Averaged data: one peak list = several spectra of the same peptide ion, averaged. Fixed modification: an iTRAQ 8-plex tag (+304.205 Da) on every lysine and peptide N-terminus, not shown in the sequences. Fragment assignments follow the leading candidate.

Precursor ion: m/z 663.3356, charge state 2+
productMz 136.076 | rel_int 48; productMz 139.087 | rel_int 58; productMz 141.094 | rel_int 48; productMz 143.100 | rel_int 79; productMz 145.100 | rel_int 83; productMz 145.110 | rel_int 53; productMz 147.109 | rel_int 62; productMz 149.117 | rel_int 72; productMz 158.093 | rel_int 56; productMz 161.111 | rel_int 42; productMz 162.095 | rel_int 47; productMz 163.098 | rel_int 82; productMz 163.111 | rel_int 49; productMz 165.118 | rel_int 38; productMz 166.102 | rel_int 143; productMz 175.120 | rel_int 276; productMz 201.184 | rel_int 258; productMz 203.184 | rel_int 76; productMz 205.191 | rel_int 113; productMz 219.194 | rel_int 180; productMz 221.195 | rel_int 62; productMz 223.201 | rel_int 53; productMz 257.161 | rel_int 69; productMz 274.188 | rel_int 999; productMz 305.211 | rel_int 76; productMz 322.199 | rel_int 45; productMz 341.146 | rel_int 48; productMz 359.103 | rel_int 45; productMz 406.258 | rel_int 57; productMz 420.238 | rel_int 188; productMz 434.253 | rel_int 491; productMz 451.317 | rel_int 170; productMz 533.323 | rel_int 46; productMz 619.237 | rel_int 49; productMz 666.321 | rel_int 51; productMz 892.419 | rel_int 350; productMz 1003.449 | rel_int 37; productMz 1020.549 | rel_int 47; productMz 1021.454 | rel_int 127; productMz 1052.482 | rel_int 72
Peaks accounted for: 136.076 immonium Y | 158.093 y1-NH3 | 175.120 y1 | 257.161 y2-NH3 | 274.188 y2 | 305.211 cleaved tag | 341.146 int. PEN | 406.258 a1 | 434.253 b1 | 619.237 int. PENYD | 666.321 y5 | 892.419 y7 | 1052.482 b6
Assignment: EPENYDVR
Probability: 99%
Other candidates: nothing close
Modified residues: only the fixed ones | Elemental formula: C50[13C]7H88N15[15N]O20 | From protein: NADPH-dependent aldehyde reductase YqhD (yqhD, Q46856) | Residues: 234-241 | Species: Escherichia coli | Stretches of unproven order: P2-E3, N4-D6

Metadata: The sample comes from Escherichia coli. Precursor fragmentation: HCD.